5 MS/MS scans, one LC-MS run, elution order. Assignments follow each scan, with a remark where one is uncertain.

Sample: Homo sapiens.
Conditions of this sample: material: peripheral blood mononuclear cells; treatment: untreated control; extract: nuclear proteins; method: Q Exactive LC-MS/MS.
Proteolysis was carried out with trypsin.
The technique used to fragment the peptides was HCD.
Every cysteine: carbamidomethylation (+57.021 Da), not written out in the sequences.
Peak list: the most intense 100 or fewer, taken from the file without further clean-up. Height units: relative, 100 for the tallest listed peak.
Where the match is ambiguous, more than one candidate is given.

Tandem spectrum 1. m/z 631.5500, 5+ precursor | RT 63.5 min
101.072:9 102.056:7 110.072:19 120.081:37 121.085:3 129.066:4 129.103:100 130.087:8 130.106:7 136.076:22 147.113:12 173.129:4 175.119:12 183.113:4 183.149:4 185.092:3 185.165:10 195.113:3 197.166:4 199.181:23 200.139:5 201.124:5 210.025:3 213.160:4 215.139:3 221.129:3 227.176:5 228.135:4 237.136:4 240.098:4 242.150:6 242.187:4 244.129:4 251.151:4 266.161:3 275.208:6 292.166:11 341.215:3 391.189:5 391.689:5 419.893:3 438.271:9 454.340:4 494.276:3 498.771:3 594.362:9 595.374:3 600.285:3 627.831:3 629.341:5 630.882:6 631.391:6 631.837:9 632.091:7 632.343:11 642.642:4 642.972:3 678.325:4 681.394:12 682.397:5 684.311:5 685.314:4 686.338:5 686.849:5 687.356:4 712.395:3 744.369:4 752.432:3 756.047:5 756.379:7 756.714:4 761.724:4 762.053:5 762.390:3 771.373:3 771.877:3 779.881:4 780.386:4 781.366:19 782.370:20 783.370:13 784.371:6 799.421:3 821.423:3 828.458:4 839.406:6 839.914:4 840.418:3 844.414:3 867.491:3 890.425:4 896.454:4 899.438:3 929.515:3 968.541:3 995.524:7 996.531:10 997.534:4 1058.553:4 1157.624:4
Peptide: LIKVHLDKAQQNNVEHKVETFSGVYKK isolated at M+1
Match probability: 0.75
Assigned peaks: y1 at 147.113; y2 at 275.208; y3 at 438.271; y5 at 594.362; y6 at 681.394; y7 at 828.458; y8 at 929.515; y9 at 1058.553; y10 at 1157.624; b2 at 227.176; b4 at 454.340; y1-18 at 129.103; y1-17 at 130.087; a2 at 199.181; internal SGV at 244.129; internal HLDK at 494.276; imm Q at 101.072; imm E at 102.056; imm H at 110.072; imm F at 120.081; imm Y at 136.076; imm F 13C at 121.085; y1-18 13C at 130.106; y6 13C at 682.397

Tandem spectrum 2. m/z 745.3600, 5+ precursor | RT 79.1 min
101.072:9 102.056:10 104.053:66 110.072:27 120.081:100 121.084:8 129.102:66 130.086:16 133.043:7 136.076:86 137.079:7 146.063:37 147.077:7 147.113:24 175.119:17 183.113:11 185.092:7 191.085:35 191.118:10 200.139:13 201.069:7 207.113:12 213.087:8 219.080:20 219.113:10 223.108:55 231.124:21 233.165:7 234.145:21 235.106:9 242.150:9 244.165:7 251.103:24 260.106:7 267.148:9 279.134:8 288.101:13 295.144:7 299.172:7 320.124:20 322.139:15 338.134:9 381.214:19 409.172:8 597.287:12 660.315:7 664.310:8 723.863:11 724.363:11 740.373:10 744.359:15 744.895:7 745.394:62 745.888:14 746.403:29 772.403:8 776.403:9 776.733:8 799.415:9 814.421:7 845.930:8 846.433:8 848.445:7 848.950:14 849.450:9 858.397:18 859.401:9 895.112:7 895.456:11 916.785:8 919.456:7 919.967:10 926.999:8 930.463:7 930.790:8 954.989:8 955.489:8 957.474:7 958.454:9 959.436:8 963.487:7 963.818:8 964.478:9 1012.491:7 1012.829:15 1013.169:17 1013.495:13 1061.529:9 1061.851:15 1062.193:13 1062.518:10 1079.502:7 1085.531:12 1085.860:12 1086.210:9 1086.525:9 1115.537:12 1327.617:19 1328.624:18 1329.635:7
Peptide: MSSYAFFVQTCREEHKKKHPDSSVNFAEFSK isolated at M+1
Match probability: 0.90
Mods: only the fixed ones
Calculated monoisotopic mass: 3720.7453 Da
Backbone bonds with an ion: 8 of 30
Species: Homo sapiens
Order not shown by the fragments: M1-S2, S3-A5, F7-H19, P20-D21, S22-E28
Assigned peaks: y1 at 147.113; y2 at 234.145; y3 at 381.214; y10 at 1115.537; y12 at 1327.617; y12(2+) at 664.310; y25(3+) at 1012.491; y26(3+) at 1061.529; b2 at 219.080; y1-18 at 129.102; y1-17 at 130.086; b2-18 at 201.069; b3-18 at 288.101; a2 at 191.085; internal SSY-18 at 320.124; internal SYA at 322.139; internal SSY at 338.134; internal SSYA at 409.172; imm Q at 101.072; imm E at 102.056; imm M at 104.053; imm H at 110.072; imm F at 120.081; imm C(cam) at 133.043; imm Y at 136.076; imm F 13C at 121.084; imm Y 13C at 137.079; y25(3+) 13C at 1012.829; y25(3+) 13C2 at 1013.169; y25(3+) 13C3 at 1013.495; y12 13C at 1328.624; y12 13C2 at 1329.635

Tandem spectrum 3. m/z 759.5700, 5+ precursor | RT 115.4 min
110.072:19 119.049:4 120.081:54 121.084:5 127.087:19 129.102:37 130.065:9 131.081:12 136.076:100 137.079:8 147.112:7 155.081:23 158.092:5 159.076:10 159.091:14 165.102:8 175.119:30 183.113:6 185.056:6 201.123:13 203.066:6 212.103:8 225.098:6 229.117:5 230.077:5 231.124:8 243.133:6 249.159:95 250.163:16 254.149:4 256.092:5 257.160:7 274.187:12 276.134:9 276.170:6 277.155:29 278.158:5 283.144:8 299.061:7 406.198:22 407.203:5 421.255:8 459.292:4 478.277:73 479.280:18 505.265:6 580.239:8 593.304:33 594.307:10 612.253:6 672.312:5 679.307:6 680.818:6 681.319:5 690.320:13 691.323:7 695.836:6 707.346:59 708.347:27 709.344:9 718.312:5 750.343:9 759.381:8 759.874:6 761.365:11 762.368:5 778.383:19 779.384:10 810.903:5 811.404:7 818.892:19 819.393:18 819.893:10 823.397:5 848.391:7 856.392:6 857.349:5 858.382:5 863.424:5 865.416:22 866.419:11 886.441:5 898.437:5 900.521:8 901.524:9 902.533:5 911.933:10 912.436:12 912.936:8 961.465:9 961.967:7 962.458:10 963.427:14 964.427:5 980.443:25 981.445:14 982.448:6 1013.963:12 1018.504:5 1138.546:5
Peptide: YIEVFKSHRTEMDWVLKHSGPNSADSANDGFVR isolated at M+1
Match probability: 0.85
Mods: none
Calculated monoisotopic mass: 3791.8114 Da
Backbone bonds with an ion: 15 of 32
Species: Homo sapiens
Order not shown by the fragments: Y1-I2, F5-D13, L16-A24
Assigned peaks: y1 at 175.119; y2 at 274.187; y3 at 421.255; y4 at 478.277; y5 at 593.304; y6 at 707.346; y7 at 778.383; y8 at 865.416; y9 at 980.443; b2 at 277.155; b3 at 406.198; b4 at 505.265; b13(2+) at 818.892; b14(2+) at 911.933; b15(2+) at 961.465; y1-17 at 158.092; y2-17 at 257.160; y6-17 at 690.320; y8-17 at 848.391; a2 at 249.159; internal GP-28 at 127.087; internal SA-28 at 131.081; internal GP at 155.081; internal SA at 159.076; internal DS-18 at 185.056; internal EV-28 at 201.123; internal DS at 203.066; internal PN at 212.103; internal SH at 225.098; internal EV at 229.117; internal ND at 230.077; internal IE at 243.133; internal FK at 276.170; imm H at 110.072; imm F at 120.081; imm Y at 136.076; imm W at 159.091; imm F 13C at 121.084; imm Y 13C at 137.079; a2 13C at 250.163; b2 13C at 278.158; b3 13C at 407.203; y4 13C at 479.280; y5 13C at 594.307; y6-17 13C at 691.323; y6 13C at 708.347; y6 13C2 at 709.344; y7 13C at 779.384; b13(2+) 13C at 819.393; b13(2+) 13C2 at 819.893; y8 13C at 866.419; b14(2+) 13C at 912.436; b14(2+) 13C2 at 912.936; b15(2+) 13C at 961.967; y9 13C at 981.445; y9 13C2 at 982.448

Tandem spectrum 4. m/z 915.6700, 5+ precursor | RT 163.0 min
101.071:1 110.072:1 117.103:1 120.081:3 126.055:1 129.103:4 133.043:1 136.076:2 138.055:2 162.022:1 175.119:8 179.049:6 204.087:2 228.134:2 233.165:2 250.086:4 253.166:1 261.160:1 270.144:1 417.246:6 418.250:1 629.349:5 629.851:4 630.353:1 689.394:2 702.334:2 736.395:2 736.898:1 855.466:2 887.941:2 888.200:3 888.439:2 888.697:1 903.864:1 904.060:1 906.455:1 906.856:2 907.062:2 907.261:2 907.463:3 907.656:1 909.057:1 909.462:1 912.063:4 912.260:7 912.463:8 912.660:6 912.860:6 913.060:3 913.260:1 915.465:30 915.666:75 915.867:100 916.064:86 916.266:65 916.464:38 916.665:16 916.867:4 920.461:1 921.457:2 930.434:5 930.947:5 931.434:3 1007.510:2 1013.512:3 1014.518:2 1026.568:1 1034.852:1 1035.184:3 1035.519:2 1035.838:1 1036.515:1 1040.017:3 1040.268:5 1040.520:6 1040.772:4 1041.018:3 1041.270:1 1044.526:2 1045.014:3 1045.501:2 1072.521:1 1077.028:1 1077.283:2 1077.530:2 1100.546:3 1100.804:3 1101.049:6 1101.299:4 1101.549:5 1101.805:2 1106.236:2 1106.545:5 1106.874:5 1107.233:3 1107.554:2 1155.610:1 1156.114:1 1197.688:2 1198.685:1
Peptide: LREKLQEEMLQREEAENTLQSFRQDVDNASLARLDLER isolated at M+1
Match probability: 0.55
Assigned peaks: y1 at 175.119; y3 at 417.246; y11(2+) at 629.349; y13(2+) at 736.395; b8 at 1026.568; b25(3+) at 1034.852; y7-17 at 855.466; y18-17(2+) at 1044.526; b2-17 at 253.166; prec-17(5+) at 912.063; prec(5+) at 915.465; imm Q at 101.071; imm F at 120.081; y3 13C at 418.250; y11(2+) 13C at 629.851; y11(2+) 13C2 at 630.353; y13(2+) 13C at 736.898; prec-17(5+) 13C at 912.260; prec-17(5+) 13C2 at 912.463; prec-17(5+) 13C3 at 912.660; prec(5+) 13C at 915.666; prec(5+) 13C2 at 915.867; prec(5+) 13C3 at 916.064; b25(3+) 13C at 1035.184; b25(3+) 13C2 at 1035.519

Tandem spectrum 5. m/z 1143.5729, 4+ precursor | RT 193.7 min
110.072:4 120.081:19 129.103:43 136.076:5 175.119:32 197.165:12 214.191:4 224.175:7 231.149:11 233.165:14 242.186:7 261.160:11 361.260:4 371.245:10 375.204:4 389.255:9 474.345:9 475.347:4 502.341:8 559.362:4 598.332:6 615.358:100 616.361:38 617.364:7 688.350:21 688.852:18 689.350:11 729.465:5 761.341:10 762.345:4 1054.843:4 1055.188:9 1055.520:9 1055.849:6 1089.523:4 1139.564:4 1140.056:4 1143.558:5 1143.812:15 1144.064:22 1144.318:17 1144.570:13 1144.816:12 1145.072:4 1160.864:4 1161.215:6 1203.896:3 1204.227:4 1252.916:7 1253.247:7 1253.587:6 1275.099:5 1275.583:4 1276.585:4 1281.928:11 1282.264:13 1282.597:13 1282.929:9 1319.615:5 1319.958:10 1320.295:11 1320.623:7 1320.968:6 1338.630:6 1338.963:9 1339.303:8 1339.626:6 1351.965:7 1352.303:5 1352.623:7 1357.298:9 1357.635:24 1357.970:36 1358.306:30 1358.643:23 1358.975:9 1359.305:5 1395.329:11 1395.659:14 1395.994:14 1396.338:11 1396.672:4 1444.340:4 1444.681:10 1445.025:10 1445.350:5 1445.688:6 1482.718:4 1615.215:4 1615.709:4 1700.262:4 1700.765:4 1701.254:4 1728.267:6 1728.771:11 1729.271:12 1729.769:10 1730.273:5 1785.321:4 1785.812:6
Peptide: KLFIGGLSFETTDESLRSHFEQWGTLTDCVVMRDPNTKR
Match probability: 0.90
Mods: only the fixed ones
Calculated monoisotopic mass: 4570.2373 Da
Precursor error: +5.5 ppm
Backbone bonds with an ion: 9 of 38
Order not shown by the fragments: K1-L2, G6-L7, S8-D13, E14-D28, C29-D34, P35-K38
Assigned peaks: y1 at 175.119; y5 at 615.358; y11(2+) at 688.350; y26(3+) at 1054.843; y35(3+) at 1357.298; b2 at 242.186; b3 at 389.255; b4 at 502.341; b5 at 559.362; b7 at 729.465; b34(3+) at 1319.615; y5-17 at 598.332; b2-18 at 224.175; b3-18 at 371.245; a2 at 214.191; a3 at 361.260; a4 at 474.345; prec(4+) at 1143.558; internal LF-28 at 233.165; internal LF at 261.160; internal FIGG at 375.204; imm H at 110.072; imm F at 120.081; a4 13C at 475.347; y5 13C at 616.361; y5 13C2 at 617.364; y11(2+) 13C at 688.852; y11(2+) 13C2 at 689.350; prec(4+) 13C at 1143.812; prec(4+) 13C2 at 1144.064; prec(4+) 13C3 at 1144.318; b34(3+) 13C at 1319.958; b34(3+) 13C2 at 1320.295; b34(3+) 13C3 at 1320.623; y35(3+) 13C at 1357.635; y35(3+) 13C2 at 1357.970; y35(3+) 13C3 at 1358.306